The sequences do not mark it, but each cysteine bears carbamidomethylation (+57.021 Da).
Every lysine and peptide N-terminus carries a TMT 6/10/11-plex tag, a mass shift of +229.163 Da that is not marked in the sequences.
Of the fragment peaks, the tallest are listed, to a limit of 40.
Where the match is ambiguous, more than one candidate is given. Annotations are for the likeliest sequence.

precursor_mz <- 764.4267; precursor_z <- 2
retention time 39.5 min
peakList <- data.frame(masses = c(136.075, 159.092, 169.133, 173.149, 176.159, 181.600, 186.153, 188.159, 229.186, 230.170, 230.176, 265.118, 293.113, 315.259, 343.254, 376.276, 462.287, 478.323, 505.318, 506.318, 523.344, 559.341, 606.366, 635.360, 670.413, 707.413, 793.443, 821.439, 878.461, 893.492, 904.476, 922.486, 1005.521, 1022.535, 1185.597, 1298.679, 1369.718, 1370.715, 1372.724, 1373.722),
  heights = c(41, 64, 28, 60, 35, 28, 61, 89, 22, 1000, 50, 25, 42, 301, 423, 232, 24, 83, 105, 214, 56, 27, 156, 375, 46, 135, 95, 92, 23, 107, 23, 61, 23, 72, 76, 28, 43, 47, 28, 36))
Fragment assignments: y1 +K at 376.276, y2 +E at 505.318, y3 +T at 606.366, y4 +T at 707.413, y5 +W at 893.492, y6 +E at 1022.535, y7 +Y at 1185.597, b1 +L at 343.254, b2 +Y at 506.318, b3 +E at 635.360, b4 +W at 821.439, b5 +T at 922.486, b5-H2O at 904.476, b6-H2O at 1005.521, a1 at 315.259, a2 at 478.323, a4 at 793.443, internal-YE-CO at 265.118, internal-YE at 293.113, immonium Y at 136.075, immonium W at 159.092, cleaved tag at 230.170
Sequences that fit:
* LYEWTTEK (0.99)
Molecular formula: C66[13C]8H112N12[15N]2O20; Precursor mass error: +0.1 ppm; Explained intensity: 84%; Cleavages seen: 7 of 7; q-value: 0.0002; Residues the ladder does not order: none

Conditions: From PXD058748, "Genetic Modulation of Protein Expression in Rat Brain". The biological material was derived from Rattus norvegicus. Experimental condition: material: whole brain. Protease used: trypsin. Precursors were fragmented using HCD; instrument: Orbitrap Fusion.